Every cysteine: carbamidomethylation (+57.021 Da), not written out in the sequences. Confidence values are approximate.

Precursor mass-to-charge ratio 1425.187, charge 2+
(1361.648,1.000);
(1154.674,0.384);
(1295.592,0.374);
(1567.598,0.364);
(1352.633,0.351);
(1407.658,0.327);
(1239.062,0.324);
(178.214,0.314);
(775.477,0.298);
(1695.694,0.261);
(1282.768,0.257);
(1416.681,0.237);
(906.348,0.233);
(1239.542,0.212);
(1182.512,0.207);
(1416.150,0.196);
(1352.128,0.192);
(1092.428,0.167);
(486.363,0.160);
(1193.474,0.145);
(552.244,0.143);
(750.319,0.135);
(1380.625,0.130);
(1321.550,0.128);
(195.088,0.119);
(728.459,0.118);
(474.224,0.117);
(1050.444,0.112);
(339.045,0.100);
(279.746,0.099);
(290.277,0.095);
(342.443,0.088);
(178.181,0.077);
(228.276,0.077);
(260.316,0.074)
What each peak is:
486.363: y4
728.459: y6 +NQ
1154.674: y10
1282.768: y11 +K
195.088: b2 +GH
552.244: b5 +IED
906.348: b8 +CGH
1092.428: b9 +W
1193.474: b10 +T
1567.598: b13 +QMD
1695.694: b14 +K
1182.512: b20^2+
1239.062: b21^2+ +I
1295.592: b22^2+ +L
1352.128: b23^2+ +I
1416.681: prec-17^2+
1352.633: b23^2+ iso1
Rank 1: GHIEDCGHWTQMDKPTEVNQILIK (very strong)
Modifications: only the fixed ones; Formula: C123H193N35O39S2; Theoretical neutral mass: 2848.3636 Da; Matched intensity: 53%; Cleavages seen: 12 of 23; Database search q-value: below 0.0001; Source protein: Bifunctional epoxide hydrolase 2 (EPHX2, P34913); Location: 517-540; Measured neutral mass: 2848.359 Da; Residues whose order the peaks leave open: G1-H2, I3-D5, C6-H8, Q11-D13, P15-V18, N19-Q20

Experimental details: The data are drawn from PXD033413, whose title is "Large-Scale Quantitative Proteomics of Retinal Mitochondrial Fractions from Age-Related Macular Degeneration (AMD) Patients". Sample source (organism): Homo sapiens. Sample details: material: retinal pigment epithelium, organelle-enriched fraction; clinical group: early AMD (Minnesota Grading System stage 2). For digestion, trypsin was used. The instrument in this experiment was Orbitrap Fusion Lumos.